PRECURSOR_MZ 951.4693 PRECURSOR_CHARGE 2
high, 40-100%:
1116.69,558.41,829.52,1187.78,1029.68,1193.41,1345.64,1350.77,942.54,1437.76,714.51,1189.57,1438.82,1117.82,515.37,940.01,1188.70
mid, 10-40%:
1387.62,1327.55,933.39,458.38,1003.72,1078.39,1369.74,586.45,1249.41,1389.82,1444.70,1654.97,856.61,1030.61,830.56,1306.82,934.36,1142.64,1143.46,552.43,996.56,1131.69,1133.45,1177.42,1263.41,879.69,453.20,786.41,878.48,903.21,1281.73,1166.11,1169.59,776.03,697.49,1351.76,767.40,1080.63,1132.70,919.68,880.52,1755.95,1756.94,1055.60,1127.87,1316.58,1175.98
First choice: YGMISYASSLDQAGPLTK
Confidence in the match: secure
Next best: n/a
Calculated mass: 1900.9241 Da
Matched intensity: 50%
Backbone bonds with an ion: 13 of 17
Precursor neutral mass: 1900.924 Da
Peak identities: 458.38 -> y4+, 515.37 -> y5+, 552.43 -> b5+, 586.45 -> y6+, 697.49 -> y7-NH3+ or b6-H2O+, 714.51 -> y7+, 776.03 -> y15++, 786.41 -> b7+, 829.52 -> y8+, 830.56 -> y8+ 13C, 1029.68 -> y10+, 1030.61 -> y10+ 13C, 1055.60 -> b10-H2O+, 1116.69 -> y11+, 1117.82 -> y11+ 13C, 1187.78 -> y12+, 1316.58 -> b12+, 1350.77 -> y13+, 1351.76 -> y13+ 13C, 1369.74 -> b13-H2O+, 1387.62 -> b13+, 1437.76 -> y14+, 1438.82 -> y14+ 13C, 1444.70 -> b14+, 1654.97 -> b16+, 1755.95 -> b17+, 1756.94 -> b17+ 13C

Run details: The study's record names Bathymodiolus thermophilus and Bathymodiolus azoricus. Conditions of this sample: material: gill tissue. The protease here was trypsin. MS2 resolution: low (0.5 m/z tolerance).